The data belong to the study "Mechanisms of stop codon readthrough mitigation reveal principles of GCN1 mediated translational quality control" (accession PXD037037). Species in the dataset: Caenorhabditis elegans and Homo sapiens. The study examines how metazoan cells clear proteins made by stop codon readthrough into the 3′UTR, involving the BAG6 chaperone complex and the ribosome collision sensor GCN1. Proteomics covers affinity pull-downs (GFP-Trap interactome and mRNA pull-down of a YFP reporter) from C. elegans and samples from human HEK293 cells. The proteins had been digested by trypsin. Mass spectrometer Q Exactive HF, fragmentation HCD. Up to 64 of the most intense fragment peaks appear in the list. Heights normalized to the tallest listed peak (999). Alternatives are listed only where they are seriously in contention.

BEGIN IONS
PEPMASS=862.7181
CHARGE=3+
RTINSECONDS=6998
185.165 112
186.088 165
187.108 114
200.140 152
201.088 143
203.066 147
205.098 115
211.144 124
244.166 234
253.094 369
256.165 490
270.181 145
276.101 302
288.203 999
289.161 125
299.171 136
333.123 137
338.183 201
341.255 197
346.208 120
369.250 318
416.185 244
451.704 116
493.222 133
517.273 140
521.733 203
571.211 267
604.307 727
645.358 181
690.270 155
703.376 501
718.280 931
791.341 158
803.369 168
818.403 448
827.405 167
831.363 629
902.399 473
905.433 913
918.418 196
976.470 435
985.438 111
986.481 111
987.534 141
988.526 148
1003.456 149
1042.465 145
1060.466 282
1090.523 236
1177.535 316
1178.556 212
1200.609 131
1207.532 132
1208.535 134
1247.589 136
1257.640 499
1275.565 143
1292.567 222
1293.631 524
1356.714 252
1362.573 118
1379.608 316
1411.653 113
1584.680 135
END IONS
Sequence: HDSSSGFLATGFSDSNASDVSNDLR
Assignment confidence: near certain, 99%
Theoretical neutral mass: 2585.1266 Da; Cleavages seen: 18 of 24; Protein's organism: Caenorhabditis elegans
Assigned peaks: 288.203 y2+ | 718.280 b7+ | 905.433 y8+ | 604.307 y5+ | 831.363 b8+ | 703.376 y6+ | 902.399 b9+ | 818.403 y7+ | 976.470 y9+ | 253.094 b2+ | 1177.535 y11+ | 1379.608 y13+ | 1060.466 b11+ | 571.211 b6+ | 416.185 b8++ | 1090.523 y10+ | 1292.567 y12+ | 521.733 b11-H2O++ | 803.369 a8+ | 186.088 internal NA | 1003.456 b10+ | 203.066 internal DS | 1042.465 b11-H2O+ | 517.273 y4+ | 1208.535 b12+ iso1 | 493.222 b10-H2O++ | 1207.532 b12+ | 1362.573 y13-NH3+ | 451.704 b9++ | 205.098 internal GF | 187.108 internal VS | 985.438 b10-H2O+